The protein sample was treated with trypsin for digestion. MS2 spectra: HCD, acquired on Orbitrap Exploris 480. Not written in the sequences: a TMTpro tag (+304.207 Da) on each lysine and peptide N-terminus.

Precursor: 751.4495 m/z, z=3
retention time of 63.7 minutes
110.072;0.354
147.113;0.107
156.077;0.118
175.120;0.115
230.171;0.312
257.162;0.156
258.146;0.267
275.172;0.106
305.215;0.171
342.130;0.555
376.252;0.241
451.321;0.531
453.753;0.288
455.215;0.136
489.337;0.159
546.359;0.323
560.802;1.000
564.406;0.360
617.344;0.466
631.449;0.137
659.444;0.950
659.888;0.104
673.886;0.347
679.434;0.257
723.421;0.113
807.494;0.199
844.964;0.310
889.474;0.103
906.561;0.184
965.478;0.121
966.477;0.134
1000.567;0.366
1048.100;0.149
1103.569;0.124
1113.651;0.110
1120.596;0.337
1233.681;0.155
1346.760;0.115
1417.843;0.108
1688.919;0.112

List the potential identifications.
- GTTRADVDLIVQDLK - confident

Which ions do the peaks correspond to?
305.215 whole tag | 451.321 y1 | 453.753 b6^2+ | 560.802 b8^2+ | 564.406 y2 | 617.344 b9^2+ | 673.886 b10^2+ | 679.434 y3 | 723.421 b11^2+ | 807.494 y4 | 844.964 b13^2+ | 889.474 b6-NH3 | 906.561 y5 | 1103.569 b8-NH3 | 1120.596 b8 | 1233.681 b9 | 1346.760 b10 | 1688.919 b13

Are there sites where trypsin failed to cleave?
1 missed: after R4.

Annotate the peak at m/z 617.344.
What appears at m/z 617.344 is b9^2+, namely the first 9 residues (GTTRADVDL), charge 2+.